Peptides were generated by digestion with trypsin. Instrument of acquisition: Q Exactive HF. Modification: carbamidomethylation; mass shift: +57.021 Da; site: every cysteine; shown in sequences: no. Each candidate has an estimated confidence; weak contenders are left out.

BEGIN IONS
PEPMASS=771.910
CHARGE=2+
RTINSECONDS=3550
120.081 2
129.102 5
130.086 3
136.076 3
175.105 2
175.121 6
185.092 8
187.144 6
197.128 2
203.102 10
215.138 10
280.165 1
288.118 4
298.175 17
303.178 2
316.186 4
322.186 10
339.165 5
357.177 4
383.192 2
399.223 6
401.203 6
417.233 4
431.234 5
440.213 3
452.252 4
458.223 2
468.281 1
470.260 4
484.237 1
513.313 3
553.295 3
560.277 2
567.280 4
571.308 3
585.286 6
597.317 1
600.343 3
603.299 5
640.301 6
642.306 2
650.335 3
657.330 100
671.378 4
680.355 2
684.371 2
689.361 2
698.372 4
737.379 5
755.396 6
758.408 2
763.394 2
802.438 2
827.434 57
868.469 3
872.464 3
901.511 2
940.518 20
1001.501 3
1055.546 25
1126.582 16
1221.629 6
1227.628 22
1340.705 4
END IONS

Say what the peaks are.
y1 +R = 175.121, y2 +Q = 303.178, y3 +Q = 431.234, y4 +E = 560.277, y5 +P = 657.330, y7 +GI = 827.434, y8 +L = 940.518, y9 +D = 1055.546, y10 +A = 1126.582, y11 +T = 1227.628, y12 +I = 1340.705, b2 +TT = 203.102, b3 +I = 316.186, b4 +T = 417.233, b6 +AD = 603.299, y5-NH3 = 640.301, b2-H2O = 185.092, b3-H2O = 298.175, b4-H2O = 399.223, b5-H2O = 470.260, b6-H2O = 585.286, b7-H2O = 698.372, b8-H2O = 755.396, b9-H2O = 868.469, a2 = 175.105, prec-NH3 2+ = 763.394, TI-CO internal = 187.144, TI-H2O internal = 197.128, TI internal = 215.138, TAD internal = 288.118, ADLG internal = 357.177, ITAD internal = 401.203

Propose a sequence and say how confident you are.
TTITADLGIPEQQR
Certainty: secure
Lower-ranked matches: none

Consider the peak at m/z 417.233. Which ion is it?
That's b4 at m/z 417.233, in other words the first 4 residues (TTIT), charge 1+.